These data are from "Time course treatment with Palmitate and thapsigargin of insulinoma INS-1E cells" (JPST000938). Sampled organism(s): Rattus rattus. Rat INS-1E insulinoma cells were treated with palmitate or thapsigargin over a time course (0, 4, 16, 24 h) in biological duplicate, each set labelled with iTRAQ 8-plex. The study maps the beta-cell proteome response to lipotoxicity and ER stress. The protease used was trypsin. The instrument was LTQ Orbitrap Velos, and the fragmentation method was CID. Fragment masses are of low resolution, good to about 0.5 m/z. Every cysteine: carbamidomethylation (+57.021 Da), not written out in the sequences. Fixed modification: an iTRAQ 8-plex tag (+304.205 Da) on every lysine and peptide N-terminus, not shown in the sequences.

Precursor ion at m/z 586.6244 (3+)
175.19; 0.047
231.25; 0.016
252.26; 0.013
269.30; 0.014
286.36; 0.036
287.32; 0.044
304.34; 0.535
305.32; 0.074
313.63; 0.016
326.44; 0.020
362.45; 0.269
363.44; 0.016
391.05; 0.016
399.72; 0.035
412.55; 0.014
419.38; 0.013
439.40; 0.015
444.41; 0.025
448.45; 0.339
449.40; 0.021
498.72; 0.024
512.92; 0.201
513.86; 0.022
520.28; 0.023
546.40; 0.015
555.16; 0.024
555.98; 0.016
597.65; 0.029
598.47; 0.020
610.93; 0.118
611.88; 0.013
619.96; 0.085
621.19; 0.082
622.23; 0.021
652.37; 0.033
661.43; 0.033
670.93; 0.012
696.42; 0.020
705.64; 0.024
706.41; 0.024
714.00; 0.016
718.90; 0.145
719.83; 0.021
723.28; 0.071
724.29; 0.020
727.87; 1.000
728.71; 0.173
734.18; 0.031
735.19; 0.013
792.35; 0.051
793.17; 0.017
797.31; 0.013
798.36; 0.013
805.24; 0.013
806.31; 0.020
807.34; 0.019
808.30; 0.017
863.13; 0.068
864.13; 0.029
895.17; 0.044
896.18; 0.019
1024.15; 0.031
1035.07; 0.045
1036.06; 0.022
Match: RFDGDELTTDER
How sure: almost certain, 99%
Modifications: only the fixed ones | Chemical formula: C66[13C]7H116N21[15N]O28 | Matched intensity: 71% | Backbone bonds with an ion: 6 of 11 | Protein match: Zinc finger ZZ-type and EF-hand domain containing 1 (Zzef1, D3ZG78) | Residues: 2506-2517 | Measured neutral mass: 1756.851 Da | Residues the ladder does not order: R1-D3, G4-D5, L7-T8, T9-D10
Annotated peaks: 304.34 -> b2++ or y2; 362.45 -> b3++; 448.45 -> b5++; 512.92 -> b6++; 610.93 -> b8-H2O++; 619.96 -> b8++; 718.90 -> b10-H2O++; 723.28 -> b3; 724.29 -> b3 isotope; 727.87 -> b10++; 734.18 -> y6; 735.19 -> y6 isotope; 792.35 -> b11++; 863.13 -> y7; 864.13 -> y7 isotope; 895.17 -> b5; 896.18 -> b5 isotope; 1024.15 -> b6